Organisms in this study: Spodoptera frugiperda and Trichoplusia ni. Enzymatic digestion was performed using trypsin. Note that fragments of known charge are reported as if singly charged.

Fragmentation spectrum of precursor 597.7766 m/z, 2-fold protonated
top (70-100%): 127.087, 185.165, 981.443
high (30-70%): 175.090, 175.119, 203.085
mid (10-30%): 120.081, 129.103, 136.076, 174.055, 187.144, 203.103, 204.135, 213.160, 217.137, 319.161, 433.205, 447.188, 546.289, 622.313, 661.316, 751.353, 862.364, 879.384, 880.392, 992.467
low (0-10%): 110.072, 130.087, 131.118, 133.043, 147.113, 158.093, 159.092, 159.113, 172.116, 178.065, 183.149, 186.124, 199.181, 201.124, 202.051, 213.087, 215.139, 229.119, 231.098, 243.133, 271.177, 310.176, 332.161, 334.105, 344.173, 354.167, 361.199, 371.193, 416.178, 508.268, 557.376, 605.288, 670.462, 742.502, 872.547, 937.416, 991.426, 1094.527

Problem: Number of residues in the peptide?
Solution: Peptide length = 10 residues.

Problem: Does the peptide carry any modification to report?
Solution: Yes, report dioxidation on W4.

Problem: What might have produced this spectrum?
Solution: AMLW(diox)DLNDGK
Certainty: 90%

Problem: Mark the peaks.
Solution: 175.090 -> a2, 203.085 -> b2, 204.135 -> y2, 992.467 -> y8, 661.316 -> y6, 433.205 -> y4, 447.188 -> LW(diox)D internal, 546.289 -> y5, 862.364 -> y7-NH3, 319.161 -> y3, 129.103 -> y1-H2O, 879.384 -> y7, 147.113 -> y1, 416.178 -> y4-NH3, 130.087 -> y1-NH3, 159.092 -> imm W, 186.124 -> y2-H2O, 991.426 -> b8

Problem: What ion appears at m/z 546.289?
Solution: The signal at m/z 546.289 is annotated y5: the last 5 residues (LNDGK), charge 1+.

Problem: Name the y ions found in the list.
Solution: y1, y2, y3, y4, y5, y6, y7 and y8.

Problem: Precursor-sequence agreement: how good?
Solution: Error in ppm: 0.0 (calculated m/z 597.7766).